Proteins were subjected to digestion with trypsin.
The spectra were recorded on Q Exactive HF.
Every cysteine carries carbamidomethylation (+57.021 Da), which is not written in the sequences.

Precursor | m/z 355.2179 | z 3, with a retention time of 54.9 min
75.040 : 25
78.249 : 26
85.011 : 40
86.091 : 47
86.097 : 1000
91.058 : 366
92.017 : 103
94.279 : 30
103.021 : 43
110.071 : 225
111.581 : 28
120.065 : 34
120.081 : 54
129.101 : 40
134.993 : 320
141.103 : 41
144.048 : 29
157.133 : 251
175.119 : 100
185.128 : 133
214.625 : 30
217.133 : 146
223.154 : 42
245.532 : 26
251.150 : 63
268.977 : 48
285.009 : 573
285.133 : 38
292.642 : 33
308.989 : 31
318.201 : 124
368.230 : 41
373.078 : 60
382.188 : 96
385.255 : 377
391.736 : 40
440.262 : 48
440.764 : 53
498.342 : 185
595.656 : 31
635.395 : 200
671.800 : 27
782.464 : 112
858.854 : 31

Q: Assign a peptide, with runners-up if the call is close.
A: IAPFHLPIR
Reliability: very high

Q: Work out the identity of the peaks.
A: 86.097 immonium L/I | 110.071 immonium H | 120.081 immonium F | 157.133 a2 | 175.119 y1 | 185.128 b2 | 223.154 int HL-CO | 251.150 int HL | 285.133 int FH | 318.201 y5 2+ | 368.230 y3-NH3 | 382.188 int PFH | 385.255 y3 | 391.736 y6 2+ | 440.262 y7 2+ | 440.764 y7 2+ 13C | 498.342 y4 | 635.395 y5 | 782.464 y6

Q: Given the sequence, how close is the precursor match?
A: That is an error of -1.8 ppm, since the calculated m/z is 355.2186.